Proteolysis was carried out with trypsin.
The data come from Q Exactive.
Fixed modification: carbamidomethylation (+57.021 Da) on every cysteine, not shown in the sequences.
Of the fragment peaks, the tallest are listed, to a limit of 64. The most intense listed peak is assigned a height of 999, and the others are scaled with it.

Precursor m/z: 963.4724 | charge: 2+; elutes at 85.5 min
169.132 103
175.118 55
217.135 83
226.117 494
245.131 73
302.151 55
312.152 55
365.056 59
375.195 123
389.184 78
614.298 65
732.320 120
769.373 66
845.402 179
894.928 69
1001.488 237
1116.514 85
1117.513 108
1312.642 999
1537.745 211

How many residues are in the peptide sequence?
19 residues long.

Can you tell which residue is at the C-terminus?
Arginine, R.

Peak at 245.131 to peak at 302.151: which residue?
The match is glycine (G): gap 57.020, residue mass 57.021.

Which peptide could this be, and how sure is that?
LMGSPQPVDGVINGADEAR
Chance of being right: 0.99

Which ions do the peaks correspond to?
175.118 y1, 375.195 y3, 732.320 y7, 845.402 y8, 1001.488 y10, 1116.514 y11, 1312.642 y13, 1537.745 y15, 769.373 y15 2+, 245.131 b2, 302.151 b3, 389.184 b4, 614.298 b6, 217.135 a2, 226.117 internal-PQ, 312.152 internal-PVD, 1117.513 y11 isotope